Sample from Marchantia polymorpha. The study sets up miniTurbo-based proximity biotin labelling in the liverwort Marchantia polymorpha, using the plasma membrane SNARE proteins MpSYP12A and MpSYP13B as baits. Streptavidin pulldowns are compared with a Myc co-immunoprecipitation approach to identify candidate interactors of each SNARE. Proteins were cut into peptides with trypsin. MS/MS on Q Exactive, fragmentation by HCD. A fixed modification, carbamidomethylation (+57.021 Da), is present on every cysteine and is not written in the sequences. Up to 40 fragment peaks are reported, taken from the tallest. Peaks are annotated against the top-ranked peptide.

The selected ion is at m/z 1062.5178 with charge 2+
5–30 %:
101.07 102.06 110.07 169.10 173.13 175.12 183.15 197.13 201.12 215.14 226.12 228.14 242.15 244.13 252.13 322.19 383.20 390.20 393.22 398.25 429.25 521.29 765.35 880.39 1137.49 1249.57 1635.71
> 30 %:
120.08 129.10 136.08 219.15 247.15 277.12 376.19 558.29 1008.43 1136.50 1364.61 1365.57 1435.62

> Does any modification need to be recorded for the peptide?
No modification to report.

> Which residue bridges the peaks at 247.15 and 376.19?
The observed gap, 129.04, agrees with the residue mass of glutamate (E), 129.04.

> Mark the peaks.
mz,ion
175.12,y1 +R
322.19,y2 +F
393.22,y3 +A
521.29,y4 +Q
765.35,y6 +ED
880.39,y7 +D
1008.43,y8 +Q
1136.50,y9 +Q
1249.57,y10 +L
1364.61,y11 +D
247.15,b2 +VF
376.19,b3 +E
558.29,b5-18
219.15,a2
173.13,IS-28 internal
201.12,IS internal
242.15,LQ internal
277.12,FE internal
390.20,FEI internal
101.07,imm. Q
102.06,imm. E
120.08,imm. F

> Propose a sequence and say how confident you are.
VFEISLADLQQDEDQAFR
Confidence: almost certain

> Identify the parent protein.
Small ribosomal subunit protein eS1 (AXG93_4666s1090, A0A176W283), residues 65 to 82; the same sequence is also encoded elsewhere (other genes: 1).

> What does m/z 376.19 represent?
m/z: 376.19 | Ion: b3 | Description: the first 3 residues (VFE), charge 1+